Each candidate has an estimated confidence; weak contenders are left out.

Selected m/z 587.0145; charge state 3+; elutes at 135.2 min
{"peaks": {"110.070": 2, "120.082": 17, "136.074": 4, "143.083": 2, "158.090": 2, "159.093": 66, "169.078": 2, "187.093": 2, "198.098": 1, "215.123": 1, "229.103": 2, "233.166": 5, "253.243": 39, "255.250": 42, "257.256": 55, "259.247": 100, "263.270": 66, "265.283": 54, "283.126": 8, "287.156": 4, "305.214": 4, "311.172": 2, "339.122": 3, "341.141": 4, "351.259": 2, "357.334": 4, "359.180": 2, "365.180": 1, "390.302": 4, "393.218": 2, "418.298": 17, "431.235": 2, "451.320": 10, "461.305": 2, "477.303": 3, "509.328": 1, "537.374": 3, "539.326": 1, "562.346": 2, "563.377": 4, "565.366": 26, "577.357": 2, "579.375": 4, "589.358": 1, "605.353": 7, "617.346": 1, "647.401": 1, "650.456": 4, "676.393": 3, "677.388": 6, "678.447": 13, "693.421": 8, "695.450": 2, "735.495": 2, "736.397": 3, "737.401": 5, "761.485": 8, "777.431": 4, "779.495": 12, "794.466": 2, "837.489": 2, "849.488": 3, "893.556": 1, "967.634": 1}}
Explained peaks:
y1 +K[+304.2071]: 451.320
y2 +Q: 579.375
y3 +N: 693.421
y4 +T: 794.466
b1 +[+304.2071]-L: 418.298
b2 +F: 565.366
b3 +I: 678.447
b4 +T: 779.495
y2-17: 562.346
y3-17: 676.393
y4-17: 777.431
b4-18: 761.485
a1: 390.302
a2: 537.374
a3: 650.456
imm. F: 120.082
imm. W: 159.093
tag ion: 305.214
Call: [+304.2071]-LFITWTNQK[+304.2071], 0.99
Elemental formula: C71[13C]14H133N15[15N]4O20; Precursor error: -6.2 ppm; Share of listed intensity explained: 31%; Bonds covered: 8 of 8; Protein: Integrator complex subunit 11 (Ints11, G3I420); Location: 281-289; Taxon: Cricetulus griseus; Measured neutral mass: 1758.022 Da; Order not fixed by the main ion series: none

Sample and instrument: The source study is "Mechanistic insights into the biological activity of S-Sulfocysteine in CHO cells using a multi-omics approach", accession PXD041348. organism=Cricetulus griseus. Proteolysis was carried out with trypsin. MS instrument: timsTOF Pro.